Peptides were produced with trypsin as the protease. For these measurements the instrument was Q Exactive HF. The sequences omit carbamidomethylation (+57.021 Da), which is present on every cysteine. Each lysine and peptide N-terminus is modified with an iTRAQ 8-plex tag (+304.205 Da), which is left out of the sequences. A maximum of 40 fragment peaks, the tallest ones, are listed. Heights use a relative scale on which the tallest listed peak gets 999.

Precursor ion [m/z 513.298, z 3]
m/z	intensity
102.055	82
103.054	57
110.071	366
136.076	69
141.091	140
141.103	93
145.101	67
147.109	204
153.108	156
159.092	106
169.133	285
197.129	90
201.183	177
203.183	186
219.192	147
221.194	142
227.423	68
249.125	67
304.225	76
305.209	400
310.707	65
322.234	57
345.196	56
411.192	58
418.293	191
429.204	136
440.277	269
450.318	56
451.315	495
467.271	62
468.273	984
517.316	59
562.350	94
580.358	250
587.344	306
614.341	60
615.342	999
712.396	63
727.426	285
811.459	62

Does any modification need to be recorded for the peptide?
No, nothing to report.

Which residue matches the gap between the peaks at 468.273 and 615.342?
The observed gap, 147.069, agrees with the residue mass of phenylalanine (F), 147.068.

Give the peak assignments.
102.055 is E immonium; 136.076 is Y immonium; 169.133 is PV-CO internal; 197.129 is PV internal; 305.209 is cleaved tag; 440.277 is a1; 451.315 is y1; 468.273 is b1; 562.350 is y2-H2O; 580.358 is y2; 587.344 is a2; 615.342 is b2; 712.396 is b3; 727.426 is y3; 811.459 is b4

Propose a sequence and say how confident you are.
YFPVFEK (99%)

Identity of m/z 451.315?
Peak at m/z 451.315, assigned y1: the last residue (K), charge 1+.

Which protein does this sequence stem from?
glutathione transferase (A0A8C2QXG1), residues 285 to 291; number of other genes with the same peptide: 5.